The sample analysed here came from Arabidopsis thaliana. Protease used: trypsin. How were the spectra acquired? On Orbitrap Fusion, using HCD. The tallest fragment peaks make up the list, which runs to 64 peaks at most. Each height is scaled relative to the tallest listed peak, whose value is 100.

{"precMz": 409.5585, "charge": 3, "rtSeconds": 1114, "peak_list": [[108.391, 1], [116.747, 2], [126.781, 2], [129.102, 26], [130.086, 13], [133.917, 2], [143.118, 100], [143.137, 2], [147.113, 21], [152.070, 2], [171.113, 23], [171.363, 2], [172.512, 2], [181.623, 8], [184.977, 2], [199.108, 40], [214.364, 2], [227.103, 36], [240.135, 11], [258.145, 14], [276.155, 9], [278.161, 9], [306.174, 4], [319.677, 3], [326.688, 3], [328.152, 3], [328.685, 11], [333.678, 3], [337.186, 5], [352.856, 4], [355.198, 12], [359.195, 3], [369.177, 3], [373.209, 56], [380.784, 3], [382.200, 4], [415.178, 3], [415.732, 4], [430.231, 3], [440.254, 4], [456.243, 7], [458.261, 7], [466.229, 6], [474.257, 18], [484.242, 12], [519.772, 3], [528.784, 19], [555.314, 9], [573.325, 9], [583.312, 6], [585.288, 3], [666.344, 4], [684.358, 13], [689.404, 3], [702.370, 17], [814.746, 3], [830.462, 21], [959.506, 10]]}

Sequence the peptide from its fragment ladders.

The uncharged mass of the precursor at m/z 409.5585 (3+) is 1225.654 Da.

Reading the y ions from the C-terminus, with water plus a proton (19.018) as the start:
y1 147.113: +128.095 = K
y2 276.155: +129.042 = E
y3 373.209: +97.054 = P
y4 474.257: +101.048 = T
y5 573.325: +99.068 = V
y6 702.370: +129.045 = E
y7 830.462: +128.092 = K
y8 959.506: +129.044 = E
From: last y ion; to: whole peptide (MH+); difference: 267.15 = unidentified residues

From these steps alone: [gap 267.15]EKEVTPEK.

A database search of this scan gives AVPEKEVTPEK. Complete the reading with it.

Gap 267.15 -> AVP (267.158)
Peptide mass: 1225.655 Da (calculated).

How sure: very strong, 99%
Peak identities: 147.113 -> y1, 276.155 -> y2, 373.209 -> y3, 474.257 -> y4, 573.325 -> y5, 702.370 -> y6, 830.462 -> y7, 415.732 -> y7++, 959.506 -> y8, 528.784 -> y9++, 352.856 -> y9+++, 171.113 -> b2, 129.102 -> y1-H2O, 130.086 -> y1-NH3, 258.145 -> y2-H2O, 355.198 -> y3-H2O, 456.243 -> y4-H2O, 555.314 -> y5-H2O, 278.161 -> y5-H2O++, 684.358 -> y6-H2O, 519.772 -> y9-H2O++, 143.118 -> a2, 199.108 -> internal TP, 227.103 -> internal PE, 328.152 -> internal TPE, 458.261 -> internal KEVT, 484.242 -> internal PEKE, 583.312 -> internal PEKEV